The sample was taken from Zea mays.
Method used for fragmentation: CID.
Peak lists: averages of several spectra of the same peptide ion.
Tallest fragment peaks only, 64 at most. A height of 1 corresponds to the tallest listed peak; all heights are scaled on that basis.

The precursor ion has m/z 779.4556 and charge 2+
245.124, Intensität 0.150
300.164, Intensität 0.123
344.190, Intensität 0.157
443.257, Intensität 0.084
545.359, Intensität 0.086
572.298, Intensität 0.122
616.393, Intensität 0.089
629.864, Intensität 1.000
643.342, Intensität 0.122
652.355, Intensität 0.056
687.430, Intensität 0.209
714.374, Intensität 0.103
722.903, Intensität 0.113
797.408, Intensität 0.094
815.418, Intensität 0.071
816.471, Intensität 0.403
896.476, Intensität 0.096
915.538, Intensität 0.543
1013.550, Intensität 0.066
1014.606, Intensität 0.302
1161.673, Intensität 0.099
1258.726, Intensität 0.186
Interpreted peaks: [(545.359, "y5"), (616.393, "y6 +A"), (687.430, "y7 +A"), (816.471, "y8 +E"), (915.538, "y9 +V"), (1014.606, "y10 +V"), (1161.673, "y11 +F"), (1258.726, "y12 +P"), (629.864, "y12^2"), (722.903, "y13^2 +W"), (300.164, "b2 +LW"), (245.124, "internal PF"), (344.190, "internal PFV"), (443.257, "internal PFVV"), (572.298, "internal PFVVE"), (643.342, "internal PFVVEA")]
Hits:
1) LWPFVVEAATVVVK (near certain, 99%)
Mods: none
Molecular formula: C77H120N16O18
Order taken from the database: T10-K14